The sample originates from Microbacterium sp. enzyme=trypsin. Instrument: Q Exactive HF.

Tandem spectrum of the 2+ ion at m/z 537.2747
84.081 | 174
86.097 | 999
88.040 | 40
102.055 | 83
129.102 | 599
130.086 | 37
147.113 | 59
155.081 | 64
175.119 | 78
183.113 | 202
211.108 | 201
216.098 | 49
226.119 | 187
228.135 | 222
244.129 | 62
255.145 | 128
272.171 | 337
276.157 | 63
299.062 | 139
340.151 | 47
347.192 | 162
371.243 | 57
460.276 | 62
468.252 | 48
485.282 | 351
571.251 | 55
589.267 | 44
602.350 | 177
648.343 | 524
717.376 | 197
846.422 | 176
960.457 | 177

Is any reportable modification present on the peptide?
Nope.

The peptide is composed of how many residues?
It has 10 residues.

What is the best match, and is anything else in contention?
  LNEDAALAEK (strong, 90%)

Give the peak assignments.
* 84.081 = Imm-K-17
* 86.097 = Imm-L/I
* 88.040 = Imm-D
* 102.055 = Imm-E
* 129.102 = y1-18
* 130.086 = y1-17
* 147.113 = y1
* 211.108 = b2-17
* 228.135 = b2
* 276.157 = y2
* 340.151 = b3-17
* 347.192 = y3
* 460.276 = y4
* 602.350 = y6
* 717.376 = y7
* 846.422 = y8
* 960.457 = y9

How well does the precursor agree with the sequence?
Calc. m/z 537.2773, error -4.8 ppm.